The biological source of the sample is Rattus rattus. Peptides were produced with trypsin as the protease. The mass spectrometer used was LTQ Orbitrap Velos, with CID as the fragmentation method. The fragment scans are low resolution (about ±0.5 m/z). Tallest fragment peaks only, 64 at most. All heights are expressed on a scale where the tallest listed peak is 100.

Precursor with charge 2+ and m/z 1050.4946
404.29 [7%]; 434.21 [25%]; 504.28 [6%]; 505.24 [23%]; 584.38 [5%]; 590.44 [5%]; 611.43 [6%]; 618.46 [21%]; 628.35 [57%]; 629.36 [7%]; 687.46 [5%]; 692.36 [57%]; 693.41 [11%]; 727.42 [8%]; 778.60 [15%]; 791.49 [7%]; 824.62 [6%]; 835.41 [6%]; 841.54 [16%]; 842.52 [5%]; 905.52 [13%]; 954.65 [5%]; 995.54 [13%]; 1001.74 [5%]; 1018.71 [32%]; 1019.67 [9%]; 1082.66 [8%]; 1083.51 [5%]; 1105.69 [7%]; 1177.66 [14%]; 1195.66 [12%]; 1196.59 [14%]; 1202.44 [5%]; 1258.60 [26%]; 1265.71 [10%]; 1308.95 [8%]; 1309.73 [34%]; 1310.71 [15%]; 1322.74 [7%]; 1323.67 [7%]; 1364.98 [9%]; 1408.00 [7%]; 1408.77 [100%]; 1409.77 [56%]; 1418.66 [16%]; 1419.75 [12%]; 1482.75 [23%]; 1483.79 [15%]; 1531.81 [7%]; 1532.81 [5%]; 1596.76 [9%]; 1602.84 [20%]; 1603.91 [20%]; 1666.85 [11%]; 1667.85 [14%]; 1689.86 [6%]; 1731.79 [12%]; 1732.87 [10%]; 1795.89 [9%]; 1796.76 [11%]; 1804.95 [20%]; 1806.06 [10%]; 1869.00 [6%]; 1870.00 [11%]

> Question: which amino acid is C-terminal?
That is arginine (R).

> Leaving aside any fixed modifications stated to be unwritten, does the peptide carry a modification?
Yes: an iTRAQ 8-plex tag on the N-terminus, carbamidomethylation on C4, carbamidomethylation on C6 and oxidation on M13.

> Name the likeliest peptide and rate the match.
(+304.21)-EALC(+57.02)GC(+57.02)SINVPTM(+15.99)DGR
Conf.: near certain
Runners-up: n/a

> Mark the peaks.
b1 434.21 | b2 505.24 | a3 590.44 | b3 618.46 | y6 692.36 | y6 isotope 693.41 | b4 778.60 | y7 791.49 | b5 835.41 | y8 905.52 | b6 995.54 | y9 1018.71 | y9 isotope 1019.67 | b7 1082.66 | b7 isotope 1083.51 | y10 1105.69 | b8-H2O 1177.66 | b8 1195.66 | y11 1265.71 | b9 1309.73 | b9 isotope 1310.71 | y12 1322.74 | y12 isotope 1323.67 | b10 1408.77 | b10 isotope 1409.77 | y13 1482.75 | y13 isotope 1483.79 | y15 1666.85 | y15 isotope 1667.85 | b14 1869.00